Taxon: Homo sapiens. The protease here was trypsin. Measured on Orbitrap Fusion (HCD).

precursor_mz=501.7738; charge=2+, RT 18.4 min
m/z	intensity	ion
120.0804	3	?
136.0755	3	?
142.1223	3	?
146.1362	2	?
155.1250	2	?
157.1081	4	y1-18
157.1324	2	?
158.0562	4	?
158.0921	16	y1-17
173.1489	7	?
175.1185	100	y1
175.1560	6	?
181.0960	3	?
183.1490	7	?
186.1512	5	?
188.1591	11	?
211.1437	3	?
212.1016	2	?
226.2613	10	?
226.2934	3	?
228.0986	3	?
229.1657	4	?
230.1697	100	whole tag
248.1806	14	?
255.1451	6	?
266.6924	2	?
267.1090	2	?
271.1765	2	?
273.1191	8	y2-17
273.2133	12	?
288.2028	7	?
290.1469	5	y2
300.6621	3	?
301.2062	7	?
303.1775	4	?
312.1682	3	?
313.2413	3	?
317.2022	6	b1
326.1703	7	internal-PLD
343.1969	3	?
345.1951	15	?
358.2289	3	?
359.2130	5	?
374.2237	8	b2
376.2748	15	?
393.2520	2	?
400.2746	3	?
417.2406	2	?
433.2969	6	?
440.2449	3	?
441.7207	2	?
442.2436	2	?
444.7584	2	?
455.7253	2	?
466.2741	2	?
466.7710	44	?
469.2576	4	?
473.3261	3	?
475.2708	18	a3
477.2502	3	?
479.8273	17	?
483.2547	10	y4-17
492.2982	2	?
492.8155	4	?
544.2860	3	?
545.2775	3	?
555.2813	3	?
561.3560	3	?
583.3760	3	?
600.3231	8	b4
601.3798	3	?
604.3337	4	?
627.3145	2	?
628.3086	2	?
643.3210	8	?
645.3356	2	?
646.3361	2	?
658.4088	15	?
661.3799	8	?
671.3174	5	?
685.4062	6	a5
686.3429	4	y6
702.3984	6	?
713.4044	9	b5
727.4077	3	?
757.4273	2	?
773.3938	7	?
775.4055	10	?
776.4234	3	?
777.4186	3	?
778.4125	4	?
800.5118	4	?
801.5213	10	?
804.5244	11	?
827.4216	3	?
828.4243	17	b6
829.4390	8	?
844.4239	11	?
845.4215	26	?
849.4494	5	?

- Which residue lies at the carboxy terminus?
  Arginine, symbol R.

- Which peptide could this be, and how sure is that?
  (+229.16)-SGEPLDR 85% or something unlisted 15%

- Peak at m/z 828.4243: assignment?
  m/z: 828.4243 | Ion: b6 | Description: the first 6 residues (SGEPLD), charge 1+